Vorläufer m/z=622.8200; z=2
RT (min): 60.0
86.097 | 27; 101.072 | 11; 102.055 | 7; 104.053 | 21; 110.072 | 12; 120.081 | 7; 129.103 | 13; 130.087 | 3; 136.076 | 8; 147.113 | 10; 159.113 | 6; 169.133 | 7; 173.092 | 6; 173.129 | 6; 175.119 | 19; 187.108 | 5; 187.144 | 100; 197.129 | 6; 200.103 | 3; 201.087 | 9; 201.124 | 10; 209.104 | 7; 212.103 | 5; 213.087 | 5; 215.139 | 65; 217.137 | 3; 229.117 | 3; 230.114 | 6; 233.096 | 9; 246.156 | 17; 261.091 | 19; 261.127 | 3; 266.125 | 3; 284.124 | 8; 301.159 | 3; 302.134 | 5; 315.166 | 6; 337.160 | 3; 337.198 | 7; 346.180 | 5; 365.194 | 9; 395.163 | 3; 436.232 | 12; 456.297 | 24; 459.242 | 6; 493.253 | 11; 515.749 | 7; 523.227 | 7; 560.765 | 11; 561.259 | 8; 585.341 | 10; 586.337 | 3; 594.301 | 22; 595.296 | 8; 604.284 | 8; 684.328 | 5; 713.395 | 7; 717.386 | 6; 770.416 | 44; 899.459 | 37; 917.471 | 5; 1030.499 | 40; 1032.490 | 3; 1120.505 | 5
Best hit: TLMEGQEPIAR [0.99]
Modified residues: none; Elemental formula: C52H89N15O18S; Explained intensity: 61%; From protein: Ubiquitin carboxyl-terminal hydrolase 15 (USP15, Q9Y4E8); Taxon: Homo sapiens; Residues whose order the peaks leave open: T1-L2, P8-I9
Fragment annotation:
86.097 | 27 <immonium L/I>; 101.072 | 11 <immonium Q>; 102.055 | 7 <immonium E>; 104.053 | 21 <immonium M>; 110.072 | 12 <?>; 120.081 | 7 <?>; 129.103 | 13 <?>; 130.087 | 3 <?>; 136.076 | 8 <?>; 147.113 | 10 <?>; 159.113 | 6 <?>; 169.133 | 7 <?>; 173.092 | 6 <?>; 173.129 | 6 <?>; 175.119 | 19 <y1>; 187.108 | 5 <?>; 187.144 | 100 <a2>; 197.129 | 6 <b2-H2O>; 200.103 | 3 <?>; 201.087 | 9 <?>; 201.124 | 10 <?>; 209.104 | 7 <?>; 212.103 | 5 <?>; 213.087 | 5 <?>; 215.139 | 65 <b2>; 217.137 | 3 <?>; 229.117 | 3 <?>; 230.114 | 6 <?>; 233.096 | 9 <internal-ME-CO>; 246.156 | 17 <y2>; 261.091 | 19 <internal-ME>; 261.127 | 3 <?>; 266.125 | 3 <?>; 284.124 | 8 <?>; 301.159 | 3 <?>; 302.134 | 5 <?>; 315.166 | 6 <?>; 337.160 | 3 <?>; 337.198 | 7 <?>; 346.180 | 5 <b3>; 365.194 | 9 <?>; 395.163 | 3 <?>; 436.232 | 12 <?>; 456.297 | 24 <y4>; 459.242 | 6 <?>; 493.253 | 11 <?>; 515.749 | 7 <y9²⁺>; 523.227 | 7 <?>; 560.765 | 11 <?>; 561.259 | 8 <?>; 585.341 | 10 <y5>; 586.337 | 3 <?>; 594.301 | 22 <?>; 595.296 | 8 <?>; 604.284 | 8 <?>; 684.328 | 5 <?>; 713.395 | 7 <y6>; 717.386 | 6 <?>; 770.416 | 44 <y7>; 899.459 | 37 <y8>; 917.471 | 5 <?>; 1030.499 | 40 <y9>; 1032.490 | 3 <?>; 1120.505 | 5 <?>

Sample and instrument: Species sampled: Homo sapiens. Sample conditions: material: cord blood-derived erythroid cells; fraction: SCX fraction 2; method: Q Exactive, label-free. The peptide ions were fragmented by HCD.